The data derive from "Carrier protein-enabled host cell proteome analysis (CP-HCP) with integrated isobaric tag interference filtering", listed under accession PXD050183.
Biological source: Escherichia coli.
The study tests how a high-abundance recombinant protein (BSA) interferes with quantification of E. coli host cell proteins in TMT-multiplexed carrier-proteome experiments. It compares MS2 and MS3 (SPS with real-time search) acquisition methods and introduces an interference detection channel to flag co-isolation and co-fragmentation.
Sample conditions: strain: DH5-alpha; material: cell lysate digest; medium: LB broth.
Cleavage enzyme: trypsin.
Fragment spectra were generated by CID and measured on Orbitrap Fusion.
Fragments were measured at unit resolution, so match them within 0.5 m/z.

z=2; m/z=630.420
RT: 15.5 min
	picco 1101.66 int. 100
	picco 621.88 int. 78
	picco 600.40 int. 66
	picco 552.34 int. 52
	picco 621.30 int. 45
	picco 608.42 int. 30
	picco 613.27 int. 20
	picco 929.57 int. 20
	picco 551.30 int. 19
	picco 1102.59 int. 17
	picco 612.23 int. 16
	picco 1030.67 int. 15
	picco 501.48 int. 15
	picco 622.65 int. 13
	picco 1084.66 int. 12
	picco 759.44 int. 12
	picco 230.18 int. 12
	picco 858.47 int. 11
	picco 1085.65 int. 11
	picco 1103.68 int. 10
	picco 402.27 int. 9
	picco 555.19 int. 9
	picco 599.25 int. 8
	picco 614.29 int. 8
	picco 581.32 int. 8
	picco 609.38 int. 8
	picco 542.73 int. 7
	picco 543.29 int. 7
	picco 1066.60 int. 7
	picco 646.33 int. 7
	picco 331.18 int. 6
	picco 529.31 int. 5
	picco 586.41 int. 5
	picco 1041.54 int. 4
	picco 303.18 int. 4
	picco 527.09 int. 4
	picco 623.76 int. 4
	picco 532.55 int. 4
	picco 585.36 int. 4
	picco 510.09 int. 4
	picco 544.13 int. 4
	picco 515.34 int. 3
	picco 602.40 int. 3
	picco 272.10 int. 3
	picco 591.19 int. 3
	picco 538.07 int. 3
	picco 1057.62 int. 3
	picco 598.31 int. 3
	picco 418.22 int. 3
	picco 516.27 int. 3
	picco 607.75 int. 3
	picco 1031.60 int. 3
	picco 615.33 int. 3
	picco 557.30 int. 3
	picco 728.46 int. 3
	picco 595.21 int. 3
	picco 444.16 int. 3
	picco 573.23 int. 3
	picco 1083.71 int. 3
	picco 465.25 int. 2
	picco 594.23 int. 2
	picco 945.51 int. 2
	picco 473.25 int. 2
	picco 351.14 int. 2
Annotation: 646.33 y3, 759.44 y4, 858.47 y5, 929.57 y6, 465.25 y6²⁺, 331.18 b1, 402.27 b2, 501.48 b3, 728.46 b5, 515.34 y2-NH3, 303.18 a1, 473.25 a3, 586.41 a4, 1057.62 a6, 621.30 parent-H2O²⁺
Best match: [TMT6plex]-TAVINK[TMT6plex]R, very strong
Elemental formula: C50[13C]8H104N14[15N]2O14
Theoretical neutral mass: 1258.8127 Da
Share of listed intensity explained: 19%
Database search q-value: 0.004
Protein: Fructose-bisphosphate aldolase class 1 (fbaB, P0A991)
Location: 305-311
Species: Escherichia coli
Observed mass: 1258.825 Da